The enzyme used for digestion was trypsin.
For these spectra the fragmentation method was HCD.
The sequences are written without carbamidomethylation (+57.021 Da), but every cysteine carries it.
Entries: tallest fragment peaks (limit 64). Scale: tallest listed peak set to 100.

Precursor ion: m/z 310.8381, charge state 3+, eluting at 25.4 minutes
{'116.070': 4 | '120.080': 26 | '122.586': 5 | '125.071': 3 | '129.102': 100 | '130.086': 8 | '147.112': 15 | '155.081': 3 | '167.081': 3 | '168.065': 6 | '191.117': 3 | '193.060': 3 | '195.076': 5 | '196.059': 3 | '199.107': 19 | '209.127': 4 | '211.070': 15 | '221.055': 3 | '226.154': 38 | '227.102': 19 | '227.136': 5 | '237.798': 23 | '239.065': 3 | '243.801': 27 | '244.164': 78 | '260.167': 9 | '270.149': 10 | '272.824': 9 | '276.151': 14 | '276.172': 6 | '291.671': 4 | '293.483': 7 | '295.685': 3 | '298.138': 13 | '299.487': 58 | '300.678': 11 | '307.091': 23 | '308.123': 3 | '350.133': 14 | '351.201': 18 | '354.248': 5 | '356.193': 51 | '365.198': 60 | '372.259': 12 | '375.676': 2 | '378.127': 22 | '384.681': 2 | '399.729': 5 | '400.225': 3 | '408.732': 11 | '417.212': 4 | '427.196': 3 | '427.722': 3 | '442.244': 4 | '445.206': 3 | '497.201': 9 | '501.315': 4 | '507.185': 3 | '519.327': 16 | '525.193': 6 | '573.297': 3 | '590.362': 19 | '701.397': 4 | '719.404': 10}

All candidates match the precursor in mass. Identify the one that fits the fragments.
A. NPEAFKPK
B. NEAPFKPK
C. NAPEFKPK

A; NPEAFKPK. Looking at matched b and y ions, we get 10 for A, 7 for B and 7 for C.

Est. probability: 99%
Labelled peaks: {"129.10": "y1-H2O", "244.16": "y2", "226.15": "y2-H2O", "120.08": "imm F", "590.36": "y5", "351.20": "y6-H2O^2", "519.33": "y4", "147.11": "y1", "298.14": "internal PEA", "372.26": "y3", "408.73": "y7^2", "719.40": "y6", "272.82": "y7^3", "260.17": "y4^2", "130.09": "y1-NH3", "354.25": "y3-H2O", "227.14": "y2-NH3", "399.73": "y7-H2O^2", "195.08": "b2-NH3", "122.59": "y2^2", "501.32": "y4-H2O", "701.40": "y6-H2O", "573.30": "internal PEAFK", "295.69": "y5^2", "445.21": "internal PEAF"}